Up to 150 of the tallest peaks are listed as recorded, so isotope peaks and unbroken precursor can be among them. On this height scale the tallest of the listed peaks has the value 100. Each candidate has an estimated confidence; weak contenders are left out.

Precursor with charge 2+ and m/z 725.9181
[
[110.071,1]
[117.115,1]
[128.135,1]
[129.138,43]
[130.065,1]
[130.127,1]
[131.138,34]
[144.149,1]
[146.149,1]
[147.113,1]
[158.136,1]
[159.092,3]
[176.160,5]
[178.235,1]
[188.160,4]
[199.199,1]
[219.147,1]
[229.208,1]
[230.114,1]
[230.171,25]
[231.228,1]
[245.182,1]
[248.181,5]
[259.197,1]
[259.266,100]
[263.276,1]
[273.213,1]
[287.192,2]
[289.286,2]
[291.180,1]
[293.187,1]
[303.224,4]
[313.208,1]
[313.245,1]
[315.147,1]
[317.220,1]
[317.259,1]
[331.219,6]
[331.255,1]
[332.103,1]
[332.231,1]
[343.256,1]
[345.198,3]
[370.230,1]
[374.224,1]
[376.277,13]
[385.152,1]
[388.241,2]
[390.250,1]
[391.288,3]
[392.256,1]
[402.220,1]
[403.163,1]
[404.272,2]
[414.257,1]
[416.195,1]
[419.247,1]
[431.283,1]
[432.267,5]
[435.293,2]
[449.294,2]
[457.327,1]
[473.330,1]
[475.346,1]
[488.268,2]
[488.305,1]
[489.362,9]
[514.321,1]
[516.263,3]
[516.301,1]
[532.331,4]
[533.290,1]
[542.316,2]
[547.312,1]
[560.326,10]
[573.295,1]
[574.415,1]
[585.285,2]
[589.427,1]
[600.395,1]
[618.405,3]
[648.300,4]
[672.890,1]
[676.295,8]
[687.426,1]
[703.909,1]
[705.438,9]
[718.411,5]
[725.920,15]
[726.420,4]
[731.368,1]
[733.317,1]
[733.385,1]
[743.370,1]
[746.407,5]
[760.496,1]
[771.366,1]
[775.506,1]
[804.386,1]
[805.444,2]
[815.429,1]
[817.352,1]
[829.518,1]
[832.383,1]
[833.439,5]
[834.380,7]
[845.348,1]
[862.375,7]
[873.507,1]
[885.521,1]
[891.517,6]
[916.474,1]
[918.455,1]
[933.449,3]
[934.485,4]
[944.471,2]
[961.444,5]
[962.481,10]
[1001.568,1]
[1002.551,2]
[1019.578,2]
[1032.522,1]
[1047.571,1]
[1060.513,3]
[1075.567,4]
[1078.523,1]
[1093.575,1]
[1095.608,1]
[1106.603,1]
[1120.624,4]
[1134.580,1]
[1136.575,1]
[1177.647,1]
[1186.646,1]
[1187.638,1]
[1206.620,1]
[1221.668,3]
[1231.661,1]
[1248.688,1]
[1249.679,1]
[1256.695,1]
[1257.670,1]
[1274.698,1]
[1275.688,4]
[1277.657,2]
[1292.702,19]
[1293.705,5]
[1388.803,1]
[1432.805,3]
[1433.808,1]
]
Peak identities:
- 376.277: y1 +K(tmt)
- 489.362: y2 +I
- 618.405: y3 +E
- 705.438: y4 +S
- 891.517: y5 +W
- 1019.578: y6 +Q
- 1120.624: y7 +T
- 331.219: b1 +(tmt)-T
- 432.267: b2 +T
- 560.326: b3 +Q
- 746.407: b4 +W
- 833.439: b5 +S
- 962.481: b6 +E
- 1075.567: b7 +I
- 600.395: y3-H2O
- 687.426: y4-H2O
- 873.507: y5-H2O
- 1001.568: y6-H2O
- 1002.551: y6-NH3
- 414.257: b2-H2O
- 542.316: b3-H2O
- 815.429: b5-H2O
- 944.471: b6-H2O
- 303.224: a1
- 404.272: a2
- 532.331: a3
- 718.411: a4
- 805.444: a5
- 934.485: a6
- 1047.571: a7
- 725.920: precursor^2
- 385.152: WSE-H2O internal
- 403.163: WSE internal
- 416.195: TQW internal
- 159.092: imm W
- 230.171: cleaved tag
- 128.135: reporter
- 129.138: reporter
- 131.138: reporter
- 726.420: precursor^2+i
ID: (tmt)-TTQWSEIK(tmt) - 99%
Chemical formula: C60[13C]8H109N13[15N]2O19 | Calculated mass: 1449.8233 Da | Cleavages seen: 7 of 7 | Protein: Ribonuclease J1 (rnjA, Q45493) | Location: 520-527 | Residues the ladder does not order: none

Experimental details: The analysed material came from Bacillus subtilis PY79. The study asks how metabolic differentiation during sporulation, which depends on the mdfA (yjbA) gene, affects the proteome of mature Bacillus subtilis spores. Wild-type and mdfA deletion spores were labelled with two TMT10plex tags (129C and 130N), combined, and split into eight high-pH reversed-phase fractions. Sample conditions: strain: PY79; material: mature spores; extract: high pH reversed-phase peptide fraction; fraction: 5. The digest was prepared with trypsin. Instrument for these spectra: Orbitrap Fusion.